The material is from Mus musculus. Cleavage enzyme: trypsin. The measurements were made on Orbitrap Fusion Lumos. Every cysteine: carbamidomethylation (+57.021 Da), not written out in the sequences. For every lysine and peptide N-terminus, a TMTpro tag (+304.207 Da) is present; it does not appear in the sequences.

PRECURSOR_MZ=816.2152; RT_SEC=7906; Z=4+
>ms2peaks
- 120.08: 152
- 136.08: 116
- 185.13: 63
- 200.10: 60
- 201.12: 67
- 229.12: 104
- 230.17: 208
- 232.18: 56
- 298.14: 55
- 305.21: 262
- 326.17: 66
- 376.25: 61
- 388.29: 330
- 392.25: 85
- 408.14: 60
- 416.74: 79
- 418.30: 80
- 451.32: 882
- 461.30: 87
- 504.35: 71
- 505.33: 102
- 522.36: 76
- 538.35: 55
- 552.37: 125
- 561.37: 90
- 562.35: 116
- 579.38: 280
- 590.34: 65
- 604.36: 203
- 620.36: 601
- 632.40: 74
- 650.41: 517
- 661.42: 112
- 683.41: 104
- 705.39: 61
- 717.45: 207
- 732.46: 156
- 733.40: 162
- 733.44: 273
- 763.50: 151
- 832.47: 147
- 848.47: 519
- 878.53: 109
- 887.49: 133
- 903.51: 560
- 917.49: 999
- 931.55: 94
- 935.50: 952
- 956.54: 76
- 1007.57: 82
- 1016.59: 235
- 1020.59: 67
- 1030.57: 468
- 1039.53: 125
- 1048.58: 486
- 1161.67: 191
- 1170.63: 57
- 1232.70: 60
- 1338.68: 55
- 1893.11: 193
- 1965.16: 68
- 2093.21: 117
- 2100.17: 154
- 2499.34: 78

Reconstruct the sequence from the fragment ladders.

With a charge of 4+, the precursor at m/z 816.2152 amounts to 3260.832 Da as a neutral molecule.

y ladder (C-terminus first), start = water + proton (19.018):
y1 451.32: +432.30 = K(+304.21)
y2 579.38: +128.06 = Q
y3 650.41: +71.03 = A
y4 763.50: +113.09 = L/I
y5 878.53: +115.03 = D
y6 1007.57: +129.04 = E
y7 1170.63: +163.06 = Y
The whole peptide (MH+) lies 2091.21 above the last y ion, matching a gap, not read here

The b ions, taken from the N-terminus, build up from a proton (1.007):
b1 392.25: +391.24 = S with the terminal +304.21
b2 505.33: +113.08 = L/I
b3 620.36: +115.03 = D
b4 733.44: +113.08 = L/I
b5 848.47: +115.03 = D
b6 935.50: +87.03 = S
b7 1048.58: +113.08 = L/I
b8 1161.67: +113.09 = L/I
b9 1232.70: +71.03 = A
b(n) 1893.11: +660.41 = a gap, not read here
b(n) 2499.34: +606.23 = a gap, not read here

The complement of y 1170.63 lies 199.11 from b 1893.11: a gap that could be A + Q

Together the steps give SLDLDSLLA(660.41 Da)(199.11 Da)YEDLAQK, with each open stretch written as its mass. Any L could be I.

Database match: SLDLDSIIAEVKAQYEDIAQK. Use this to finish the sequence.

EVK(tmtpro) accounts for the 660.41 gap (calc. 660.413).
AQ accounts for the 199.11 gap (calc. 199.096).
Peptide mass: 3260.833 Da (calculated).

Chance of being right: 0.99
Matched peaks:
136.08 → imm Y
185.13 → int(IA)
200.10 → int(AQ)
201.12 → int(SI)
229.12 → int(LD)
305.21 → whole tag
392.25 → b1
408.14 → int(YED)
451.32 → y1
504.35 → int(KA)
505.33 → b2
561.37 → y2-18
562.35 → y2-17
579.38 → y2
620.36 → b3
632.40 → y3-18
650.41 → y3
661.42 → int(EVK)
732.46 → int(AEVK)
733.44 → b4
763.50 → y4
848.47 → b5
878.53 → y5
917.49 → b6-18
935.50 → b6
1007.57 → y6
1020.59 → a7
1030.57 → b7-18
1048.58 → b7
1161.67 → b8
1170.63 → y7
1232.70 → b9
1893.11 → b12
2499.34 → b17